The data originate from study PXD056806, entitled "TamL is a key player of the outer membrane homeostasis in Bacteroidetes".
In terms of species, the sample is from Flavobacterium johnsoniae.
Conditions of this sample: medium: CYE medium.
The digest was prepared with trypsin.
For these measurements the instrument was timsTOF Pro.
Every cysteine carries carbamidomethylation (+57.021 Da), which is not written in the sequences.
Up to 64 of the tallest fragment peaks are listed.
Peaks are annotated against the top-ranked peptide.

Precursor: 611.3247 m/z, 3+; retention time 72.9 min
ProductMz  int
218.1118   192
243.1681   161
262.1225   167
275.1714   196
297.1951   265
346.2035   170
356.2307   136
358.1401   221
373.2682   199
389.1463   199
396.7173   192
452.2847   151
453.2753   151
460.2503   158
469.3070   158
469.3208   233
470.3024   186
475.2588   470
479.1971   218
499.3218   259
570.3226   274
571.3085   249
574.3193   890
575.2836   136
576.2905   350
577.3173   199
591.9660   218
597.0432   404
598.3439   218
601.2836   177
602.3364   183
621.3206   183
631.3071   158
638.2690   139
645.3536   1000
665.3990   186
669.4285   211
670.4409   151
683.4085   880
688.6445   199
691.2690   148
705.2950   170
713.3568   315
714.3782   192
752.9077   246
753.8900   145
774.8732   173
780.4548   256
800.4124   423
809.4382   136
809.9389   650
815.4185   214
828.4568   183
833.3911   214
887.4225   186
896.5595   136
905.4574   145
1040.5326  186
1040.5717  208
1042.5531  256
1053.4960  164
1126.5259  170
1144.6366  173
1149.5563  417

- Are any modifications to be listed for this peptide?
  Negative.

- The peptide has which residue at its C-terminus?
  Lysine (K).

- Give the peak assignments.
  275.1714  y2+ +QK
346.2035  y3+ +A
475.2588  y4+ +E
574.3193  y5+ +V
645.3536  y6+ +A
396.7173  y7++ +F
1149.5563  y10+ +PME
575.2836  y10++
752.9077  y13++ +NKL
809.4382  y14++ +L
570.3226  b5+
683.4085  b6+ +L
780.4548  b7+ +P
1040.5326  b9+ +ME
665.3990  b6-H2O+
621.3206  b11-NH3++
356.2307  internal LNK
358.1401  internal PME
479.1971  internal MEFA

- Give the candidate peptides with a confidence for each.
  DVLNKLPMEFAVEAQK, 99%

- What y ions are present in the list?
  y2, y3, y4, y5, y6, y7, y10, y13 and y14.

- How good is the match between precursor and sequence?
  The calculated m/z equals 611.3256; accordingly, the error equals -1.5 ppm.

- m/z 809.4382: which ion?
  The m/z 809.4382 peak is y14++, meaning the last 14 residues (LNKLPMEFAVEAQK), charge 2+.

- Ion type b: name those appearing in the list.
  b5, b6, b7 and b9.